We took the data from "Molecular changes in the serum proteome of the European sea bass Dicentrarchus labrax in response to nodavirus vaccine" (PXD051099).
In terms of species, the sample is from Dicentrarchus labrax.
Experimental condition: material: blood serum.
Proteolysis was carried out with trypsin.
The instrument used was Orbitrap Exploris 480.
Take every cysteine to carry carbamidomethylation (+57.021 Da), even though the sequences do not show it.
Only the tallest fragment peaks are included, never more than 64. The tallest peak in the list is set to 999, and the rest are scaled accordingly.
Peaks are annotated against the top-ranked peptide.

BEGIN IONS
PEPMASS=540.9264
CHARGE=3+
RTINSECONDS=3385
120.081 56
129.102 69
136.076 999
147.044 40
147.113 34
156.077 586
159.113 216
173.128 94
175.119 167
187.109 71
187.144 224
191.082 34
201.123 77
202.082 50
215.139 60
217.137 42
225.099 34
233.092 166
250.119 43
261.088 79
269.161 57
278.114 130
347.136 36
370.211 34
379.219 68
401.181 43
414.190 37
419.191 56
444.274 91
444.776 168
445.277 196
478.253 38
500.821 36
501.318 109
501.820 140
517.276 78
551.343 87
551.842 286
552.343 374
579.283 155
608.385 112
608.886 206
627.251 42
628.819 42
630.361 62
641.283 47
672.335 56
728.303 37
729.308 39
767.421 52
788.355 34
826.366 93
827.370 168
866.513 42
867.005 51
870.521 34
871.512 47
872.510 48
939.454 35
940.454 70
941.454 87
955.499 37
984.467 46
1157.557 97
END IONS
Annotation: 156.08 -> y(1) +H | 269.16 -> y(2) +L | 370.21 -> y(3) +T | 517.28 -> y(4) +F | 630.36 -> y(5) +L | 767.42 -> y(6) +H | 955.50 -> y(8) +ST | 478.25 -> y(8)++ | 1157.56 -> y(10) +SD | 579.28 -> y(10)++ | 628.82 -> y(11)++ +V | 672.34 -> y(12)++ +S | 278.11 -> b(2) +YN | 261.09 -> b(2)-NH3 | 347.14 -> b(3)-H2O | 250.12 -> a(2) | 120.08 -> imm. F | 136.08 -> imm. Y
Proposed sequence: YNSVSDSTHLFTLH - almost certain
Calculated mass: 1619.7580 Da
Matched intensity: 38%
Bonds covered: 10 of 13
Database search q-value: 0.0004
Protein match: Cystatin kininogen-type domain-containing protein (kng1, A0A8P4KQN8)
Location: 250-263
Organism: Dicentrarchus labrax
Neutral mass: 1619.757 Da
Specificity: one end was not made by the enzyme